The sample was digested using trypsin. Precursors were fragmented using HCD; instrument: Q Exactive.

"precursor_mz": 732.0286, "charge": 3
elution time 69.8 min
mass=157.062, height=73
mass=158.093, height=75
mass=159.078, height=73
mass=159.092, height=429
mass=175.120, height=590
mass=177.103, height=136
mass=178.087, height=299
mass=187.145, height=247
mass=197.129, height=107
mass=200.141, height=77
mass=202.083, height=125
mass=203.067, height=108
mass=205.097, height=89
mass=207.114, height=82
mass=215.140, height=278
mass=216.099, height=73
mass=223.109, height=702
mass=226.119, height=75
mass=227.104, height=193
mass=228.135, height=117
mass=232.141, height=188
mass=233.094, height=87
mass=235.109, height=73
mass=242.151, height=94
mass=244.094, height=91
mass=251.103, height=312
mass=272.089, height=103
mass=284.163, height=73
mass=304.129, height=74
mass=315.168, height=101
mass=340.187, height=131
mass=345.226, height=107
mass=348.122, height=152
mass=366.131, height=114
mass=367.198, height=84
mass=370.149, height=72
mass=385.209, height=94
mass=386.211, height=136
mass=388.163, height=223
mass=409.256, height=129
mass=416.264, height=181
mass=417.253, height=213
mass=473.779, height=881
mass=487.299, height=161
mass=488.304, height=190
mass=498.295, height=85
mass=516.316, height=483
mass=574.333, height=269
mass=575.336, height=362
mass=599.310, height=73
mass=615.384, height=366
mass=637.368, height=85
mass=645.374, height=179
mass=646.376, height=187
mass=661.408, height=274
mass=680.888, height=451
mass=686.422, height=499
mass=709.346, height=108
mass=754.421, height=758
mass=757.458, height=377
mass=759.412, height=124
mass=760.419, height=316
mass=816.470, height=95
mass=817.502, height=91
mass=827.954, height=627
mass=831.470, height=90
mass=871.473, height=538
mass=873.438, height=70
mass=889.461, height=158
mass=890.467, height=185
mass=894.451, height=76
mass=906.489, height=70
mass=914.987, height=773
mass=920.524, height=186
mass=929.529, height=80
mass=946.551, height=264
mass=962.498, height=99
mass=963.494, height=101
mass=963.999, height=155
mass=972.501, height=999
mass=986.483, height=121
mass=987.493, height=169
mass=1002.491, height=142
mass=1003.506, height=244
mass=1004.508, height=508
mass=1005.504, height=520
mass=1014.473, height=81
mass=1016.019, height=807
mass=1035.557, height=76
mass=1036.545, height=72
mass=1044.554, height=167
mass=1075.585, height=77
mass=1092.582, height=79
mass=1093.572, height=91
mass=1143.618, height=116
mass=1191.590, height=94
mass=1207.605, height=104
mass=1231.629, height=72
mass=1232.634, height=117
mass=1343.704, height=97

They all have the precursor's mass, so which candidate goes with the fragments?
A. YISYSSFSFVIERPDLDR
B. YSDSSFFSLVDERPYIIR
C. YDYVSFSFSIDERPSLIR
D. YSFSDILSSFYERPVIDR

Choose B, YSDSSFFSLVDERPYIIR. The number of matched b and y ions is 3 for A, 16 for B, 2 for C and 4 for D.

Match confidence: confident, 99%
Ions assigned:
175.120  y1 +R
661.408  y5
817.502  y6 +R
409.256  y6++
946.551  y7 +E
473.779  y7++
637.368  y10++ +LVD
680.888  y11++ +S
754.421  y12++ +F
827.954  y13++ +F
871.473  y14++ +S
914.987  y15++ +S
972.501  y16++ +D
1016.019  y17++ +S
251.103  b2 +YS
366.131  b3 +D
158.093  y1-NH3
929.529  y7-NH3
1044.554  y8-NH3
1143.618  y9-NH3
963.494  y16-H2O++
233.094  b2-H2O
348.122  b3-H2O
223.109  a2
203.067  int(SD)
207.114  int(SF-CO)
235.109  int(SF)
963.999  y16-H2O++ M+1